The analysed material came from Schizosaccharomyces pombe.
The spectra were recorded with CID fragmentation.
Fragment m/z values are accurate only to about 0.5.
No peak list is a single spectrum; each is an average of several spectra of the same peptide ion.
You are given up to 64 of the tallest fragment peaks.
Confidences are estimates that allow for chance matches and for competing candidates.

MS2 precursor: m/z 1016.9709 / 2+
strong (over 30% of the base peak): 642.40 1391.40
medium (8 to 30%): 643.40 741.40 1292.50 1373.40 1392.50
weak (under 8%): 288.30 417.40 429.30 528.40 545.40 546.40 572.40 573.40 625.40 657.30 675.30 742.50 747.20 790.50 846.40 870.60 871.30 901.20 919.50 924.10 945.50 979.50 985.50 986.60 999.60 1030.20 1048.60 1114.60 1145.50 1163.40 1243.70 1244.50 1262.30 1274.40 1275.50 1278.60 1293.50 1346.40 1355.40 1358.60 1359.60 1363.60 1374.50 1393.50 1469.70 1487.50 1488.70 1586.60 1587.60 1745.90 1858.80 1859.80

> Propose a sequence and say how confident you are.
EGFIVEDEEDEVPQEIR
Conf.: 0.99

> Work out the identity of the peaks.
288.30 is y2; 545.40 is y4; 642.40 is y5; 643.40 is y5 13C; 741.40 is y6; 742.50 is y6 13C; 870.60 is y7; 901.20 is b8-H2O; 919.50 is b8; 985.50 is y8; 986.60 is y8 13C; 1114.60 is y9; 1145.50 is b10-H2O; 1163.40 is b10; 1243.70 is y10; 1244.50 is y10 13C; 1274.40 is b11-H2O; 1275.50 is b11-H2O 13C; 1292.50 is b11; 1293.50 is b11 13C; 1358.60 is y11; 1359.60 is y11 13C; 1373.40 is b12-H2O; 1374.50 is b12-H2O 13C; 1391.40 is b12; 1392.50 is b12 13C; 1487.50 is y12; 1586.60 is y13; 1587.60 is y13 13C; 1745.90 is b15; 1858.80 is b16; 1859.80 is b16 13C

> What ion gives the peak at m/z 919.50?
At m/z 919.50: b8, corresponding to the first 8 residues (EGFIVEDE), charge 1+.